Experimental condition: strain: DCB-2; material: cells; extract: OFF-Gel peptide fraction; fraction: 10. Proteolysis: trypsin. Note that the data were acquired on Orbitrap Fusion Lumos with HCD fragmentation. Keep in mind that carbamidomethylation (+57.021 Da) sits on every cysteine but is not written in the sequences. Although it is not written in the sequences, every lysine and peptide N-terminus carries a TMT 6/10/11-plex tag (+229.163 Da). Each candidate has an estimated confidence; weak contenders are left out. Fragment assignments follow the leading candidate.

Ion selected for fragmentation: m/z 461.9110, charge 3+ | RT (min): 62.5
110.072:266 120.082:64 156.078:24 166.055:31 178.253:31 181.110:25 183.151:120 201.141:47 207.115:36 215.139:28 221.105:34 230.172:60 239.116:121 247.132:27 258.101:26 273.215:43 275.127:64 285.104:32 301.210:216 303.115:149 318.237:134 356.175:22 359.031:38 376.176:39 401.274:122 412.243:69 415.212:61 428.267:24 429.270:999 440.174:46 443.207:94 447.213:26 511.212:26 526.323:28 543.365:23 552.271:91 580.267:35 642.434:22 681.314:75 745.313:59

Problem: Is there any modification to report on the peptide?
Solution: Yep: oxidation on M10.

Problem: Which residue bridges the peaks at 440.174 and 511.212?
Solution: Delta = 71.038; match: alanine (A) (residue mass 71.037).

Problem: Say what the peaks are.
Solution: y1 (166.055); y2 (303.115); y3 (440.174); y4 (511.212); y6 (745.313); b1 (301.210); b2 (429.270); b3 (526.323); y2-CH4SO (239.116); y2-H2O (285.104); y3-CH4SO (376.176); y4-CH4SO (447.213); y6-CH4SO (681.314); b2-NH3 (412.243); a1 (273.215); a2 (401.274); int. HH-CO (247.132); int. HH (275.127); int. FAH (356.175); int. SFAH (443.207); imm(H) (110.072); imm(F) (120.082); cleaved tag (230.172)

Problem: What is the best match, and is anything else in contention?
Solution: AQPISFAHHM(+15.99)
Confidence: fairly high
Other contenders: AQPISFAHH(+15.99)M (very low)
Positional isomers that this scan does not fully resolve.